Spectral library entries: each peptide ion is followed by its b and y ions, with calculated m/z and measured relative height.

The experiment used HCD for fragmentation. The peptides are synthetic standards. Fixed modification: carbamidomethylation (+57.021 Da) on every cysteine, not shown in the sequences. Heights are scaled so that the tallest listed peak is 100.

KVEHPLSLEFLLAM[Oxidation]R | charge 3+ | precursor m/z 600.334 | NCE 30
175.119	6	y1+
253.641	7	y4++
310.183	8	y5++
322.154	8	y2+
352.708	15	b6++
357.213	2	b3+
383.718	2	y6++
393.191	58	y3+
396.224	29	b7++
452.766	14	b8++
494.272	46	b4+
506.276	100	y4+
517.287	53	b9++
590.822	44	b10++
591.325	30	b5+
619.360	58	y5+
647.364	18	b11++
653.365	7	y11++
703.906	2	b12++
704.409	14	b6+
721.895	2	y12++
766.428	58	y6+
791.441	14	b7+
835.950	5	y14++
895.471	33	y7+
904.525	16	b8+
1008.555	6	y8+
1033.568	38	b9+
1095.587	19	y9+
1180.636	16	b10+
1293.720	5	b11+
1305.724	2	y11+

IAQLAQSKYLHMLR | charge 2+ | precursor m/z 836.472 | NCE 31
175.119	27	y1+
185.128	17	b2+
288.203	10	y2+
313.187	100	b3+
419.243	18	y3+
426.271	18	b4+
497.308	15	b5+
556.302	37	y4+
588.321	6	y9++
623.840	24	y10++
625.367	5	b6+
669.386	24	y5+
680.382	33	y11++
692.874	2	b12++
712.399	4	b7+
744.411	37	y12++
779.930	43	y13++
832.450	48	y6+
840.494	3	b8+
960.545	26	y7+
1003.557	8	b9+
1047.577	62	y8+
1116.641	6	b10+
1175.635	67	y9+
1246.672	73	y10+
1253.700	5	b11+
1359.757	28	y11+
1384.741	4	b12+
1487.815	6	y12+
1497.825	5	b13+

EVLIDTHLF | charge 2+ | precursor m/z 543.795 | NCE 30
166.086	100	y1+
229.118	33	b2+
279.170	2	y2+
342.202	9	b3+
373.198	5	y6++
416.229	15	y3+
429.740	4	y7++
517.277	19	y4+
632.304	59	y5+
745.388	36	y6+
858.472	35	y7+

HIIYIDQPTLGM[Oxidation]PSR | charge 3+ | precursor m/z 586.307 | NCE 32
175.119	13	y1+
180.106	2	y3++
251.150	78	b2+
253.623	1	y4++
262.151	2	y2+
320.694	5	b5++
338.676	3	y6++
359.204	42	y3+
364.234	55	b3+
378.208	8	b6++
389.200	1	y7++
437.726	49	y8++
442.237	7	b7++
490.764	1	b8++
506.239	11	y4+
527.298	95	b4+
541.287	2	b9++
559.269	2	y10++
563.261	100	y5+
640.382	50	b5+
676.345	48	y6+
755.409	48	b6+
777.392	30	y7+
874.445	50	y8+
883.467	36	b7+
1081.568	3	b9+

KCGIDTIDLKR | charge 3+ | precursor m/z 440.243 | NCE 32
175.119	27	y1+
208.653	20	y3++
266.166	8	y4++
287.636	2	b5++
289.133	4	b2+
303.214	19	y2+
322.708	5	y5++
338.160	2	b6++
346.154	2	b3+
373.232	5	y6++
416.298	38	y3+
430.745	3	y7++
459.238	10	b4+
487.287	1	y8++
515.798	3	y9++
531.325	100	y4+
574.265	19	b5+
595.814	5	y10++
644.409	15	y5+
675.313	19	b6+
745.457	8	y6+
860.484	12	y7+
903.424	2	b8+
973.568	1	y8+
1030.589	1	y9+

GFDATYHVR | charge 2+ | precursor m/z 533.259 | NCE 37
175.119	39	y1+
205.097	55	b2+
274.187	22	y2+
287.658	9	y4++
320.124	54	b3+
338.182	12	y5++
373.701	9	y6++
391.161	3	b4+
411.246	46	y3+
431.214	7	y7++
492.209	2	b5+
504.749	2	y8++
574.310	61	y4+
675.357	73	y5+
746.394	68	y6+
861.421	100	y7+